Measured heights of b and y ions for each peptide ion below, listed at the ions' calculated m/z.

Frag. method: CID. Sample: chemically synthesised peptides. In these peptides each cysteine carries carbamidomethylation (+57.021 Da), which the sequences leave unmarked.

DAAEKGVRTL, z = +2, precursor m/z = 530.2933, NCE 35
```text
(187.0713, 12) <b(2)>
(233.1496, 3) <y(2)>
(258.1085, 15) <b(3)>
(336.1716, 3) <b(7) 2+>
(337.2214, 11) <y(6) 2+>
(387.1510, 17) <b(4)>
(389.2507, 14) <y(3)>
(401.7427, 8) <y(7) 2+>
(414.2221, 20) <b(8) 2+>
(437.2613, 50) <y(8) 2+>
(464.7460, 13) <b(9) 2+>
(472.7798, 100) <y(9) 2+>
(488.3191, 14) <y(4)>
(515.2460, 19) <b(5)>
(545.3406, 95) <y(5)>
(572.2675, 5) <b(6)>
(671.3359, 8) <b(7)>
(673.4355, 52) <y(6)>
(802.4781, 18) <y(7)>
(827.4370, 3) <b(8)>
(873.5153, 5) <y(8)>
```

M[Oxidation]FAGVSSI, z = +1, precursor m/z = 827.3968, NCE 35
```text
(295.1111, 10) <b(2)>
(306.1660, 3) <y(3)>
(366.1482, 17) <b(3)>
(405.2344, 2) <y(4)>
(423.1697, 14) <b(4)>
(462.2558, 11) <y(5)>
(522.2381, 100) <b(5)>
(533.2930, 28) <y(6)>
(609.2701, 38) <b(6)>
(680.3614, 1) <y(7)>
(696.3021, 35) <b(7)>
```

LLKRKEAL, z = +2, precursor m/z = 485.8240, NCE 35
```text
(203.1390, 3) <y(2)>
(227.1754, 8) <b(2)>
(230.6419, 2) <y(4) 2+>
(320.2368, 3) <b(5) 2+>
(355.2704, 2) <b(3)>
(372.7400, 28) <y(6) 2+>
(384.7581, 13) <b(6) 2+>
(420.2767, 53) <b(7) 2+>
(429.2820, 100) <y(7) 2+>
(460.2766, 7) <y(4)>
(511.3715, 1) <b(4)>
(616.3777, 9) <y(5)>
(639.4664, 10) <b(5)>
(744.4727, 33) <y(6)>
(768.5090, 10) <b(6)>
(839.5461, 2) <b(7)>
(857.5567, 2) <y(7)>
```

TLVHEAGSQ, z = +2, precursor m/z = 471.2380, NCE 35
```text
(147.0764, 30) <y(1)>
(215.1390, 44) <b(2)>
(234.1084, 18) <y(2)>
(291.1299, 18) <y(3)>
(314.2074, 6) <b(3)>
(354.6874, 3) <b(7) 2+>
(362.1670, 9) <y(4)>
(364.1721, 2) <y(7) 2+>
(398.2034, 7) <b(8) 2+>
(420.7141, 4) <y(8) 2+>
(451.2664, 12) <b(4)>
(491.2096, 7) <y(5)>
(580.3090, 11) <b(5)>
(628.2686, 20) <y(6)>
(651.3461, 49) <b(6)>
(708.3675, 35) <b(7)>
(727.3369, 100) <y(7)>
(795.3995, 79) <b(8)>
(840.4210, 1) <y(8)>
```

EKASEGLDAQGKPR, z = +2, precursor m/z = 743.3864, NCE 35
```text
(258.1448, 5) <b(2)>
(272.1717, 28) <y(2)>
(329.1819, 8) <b(3)>
(400.2667, 6) <y(3)>
(416.2140, 4) <b(4)>
(457.2881, 25) <y(4)>
(471.2618, 2) <y(9) 2+>
(535.7831, 3) <y(10) 2+>
(545.2566, 11) <b(5)>
(579.2991, 16) <y(11) 2+>
(585.3467, 14) <y(5)>
(602.2780, 1) <b(6)>
(614.8177, 45) <y(12) 2+>
(656.3839, 100) <y(6)>
(678.8651, 19) <y(13) 2+>
(715.3621, 6) <b(7)>
(771.4108, 44) <y(7)>
(830.3890, 40) <b(8)>
(884.4948, 15) <y(8)>
(901.4261, 5) <b(9)>
(941.5163, 83) <y(9)>
(1029.4847, 8) <b(10)>
(1070.5588, 20) <y(10)>
(1086.5062, 2) <b(11)>
(1157.5909, 30) <y(11)>
(1214.6012, 21) <b(12)>
(1228.6281, 28) <y(12)>
(1311.6539, 2) <b(13)>
```

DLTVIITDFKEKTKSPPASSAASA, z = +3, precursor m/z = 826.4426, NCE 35
```text
(330.1660, 14) <b(3)>
(406.1932, 1) <y(5)>
(429.2344, 12) <b(4)>
(487.2511, 2) <y(11) 2+>
(493.2253, 3) <y(6)>
(537.7749, 2) <y(12) 2+>
(542.3184, 16) <b(5)>
(564.2624, 2) <y(7)>
(573.8239, 1) <b(10) 2+>
(601.8224, 2) <y(13) 2+>
(638.3452, 4) <b(11) 2+>
(655.4025, 9) <b(6)>
(661.3151, 5) <y(8)>
(666.3437, 6) <y(14) 2+>
(702.3926, 4) <b(12) 2+>
(730.3912, 5) <y(15) 2+>
(752.9165, 8) <b(13) 2+>
(756.4502, 12) <b(7)>
(758.3679, 26) <y(9)>
(803.9254, 11) <y(16) 2+>
(816.9640, 14) <b(14) 2+>
(845.4000, 12) <y(10)>
(860.4800, 15) <b(15) 2+>
(861.4388, 14) <y(17) 2+>
(871.4771, 7) <b(8)>
(909.0064, 3) <b(16) 2+>
(911.9627, 34) <y(18) 2+>
(957.5328, 7) <b(17) 2+>
(968.5048, 68) <y(19) 2+>
(973.4949, 6) <y(11)>
(993.0513, 15) <b(18) 2+>
(1018.5455, 4) <b(9)>
(1025.0468, 91) <y(20) 2+>
(1036.5674, 8) <b(19) 2+>
(1074.5426, 37) <y(12)>
(1080.0834, 32) <b(20) 2+>
(1115.6019, 63) <b(21) 2+>
(1125.1049, 40) <y(22) 2+>
(1146.6405, 3) <b(10)>
(1151.1205, 100) <b(22) 2+>
(1194.6365, 2) <b(23) 2+>
(1275.6831, 3) <b(11)>
(1403.7781, 1) <b(12)>
```

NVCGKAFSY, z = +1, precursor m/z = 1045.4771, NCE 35
```text
(374.1493, 16) <b(3)>
(416.1816, 2) <y(3)>
(431.1707, 8) <b(4)>
(559.2657, 24) <b(5)>
(615.3137, 13) <y(5)>
(630.3028, 62) <b(6)>
(672.3351, 23) <y(6)>
(777.3712, 100) <b(7)>
(832.3658, 54) <y(7)>
(864.4033, 61) <b(8)>
(931.4342, 8) <y(8)>
```